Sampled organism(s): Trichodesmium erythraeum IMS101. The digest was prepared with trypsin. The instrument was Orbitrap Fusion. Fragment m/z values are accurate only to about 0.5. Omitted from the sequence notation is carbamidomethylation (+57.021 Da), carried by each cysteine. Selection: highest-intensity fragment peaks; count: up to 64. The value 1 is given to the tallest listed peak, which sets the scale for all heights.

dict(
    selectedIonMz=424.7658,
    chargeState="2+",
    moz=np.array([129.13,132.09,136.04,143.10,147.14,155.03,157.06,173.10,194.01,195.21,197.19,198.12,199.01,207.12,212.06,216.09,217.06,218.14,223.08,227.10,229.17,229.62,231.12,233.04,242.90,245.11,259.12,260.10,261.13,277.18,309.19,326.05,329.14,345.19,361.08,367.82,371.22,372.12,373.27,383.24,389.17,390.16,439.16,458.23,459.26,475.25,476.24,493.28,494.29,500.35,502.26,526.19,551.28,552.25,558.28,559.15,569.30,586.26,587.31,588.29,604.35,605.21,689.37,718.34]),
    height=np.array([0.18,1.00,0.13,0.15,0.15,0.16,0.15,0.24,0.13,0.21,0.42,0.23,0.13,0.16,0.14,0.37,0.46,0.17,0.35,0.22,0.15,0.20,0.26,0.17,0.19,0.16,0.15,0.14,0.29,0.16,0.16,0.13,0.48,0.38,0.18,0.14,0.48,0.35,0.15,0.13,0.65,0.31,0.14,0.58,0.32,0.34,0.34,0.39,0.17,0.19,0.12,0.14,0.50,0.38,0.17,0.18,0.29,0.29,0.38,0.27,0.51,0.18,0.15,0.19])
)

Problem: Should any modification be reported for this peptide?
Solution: Nope.

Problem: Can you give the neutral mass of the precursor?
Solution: (m/z − 1.00728) × 2 = 847.517 Da.

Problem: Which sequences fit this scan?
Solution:
  KFLSQIL | 95%

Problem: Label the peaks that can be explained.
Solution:
132.09,y1
227.10,y2-H2O
245.11,y2
259.12,b2-NH3
371.22,b3-H2O
389.17,b3
476.24,b4
586.26,b5-H2O
604.35,b5
605.21,b5 13C

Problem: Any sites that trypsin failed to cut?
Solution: 1 left uncut: after K1.

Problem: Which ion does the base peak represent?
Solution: It is y1 at m/z 132.09: the last residue (L), charge 1+.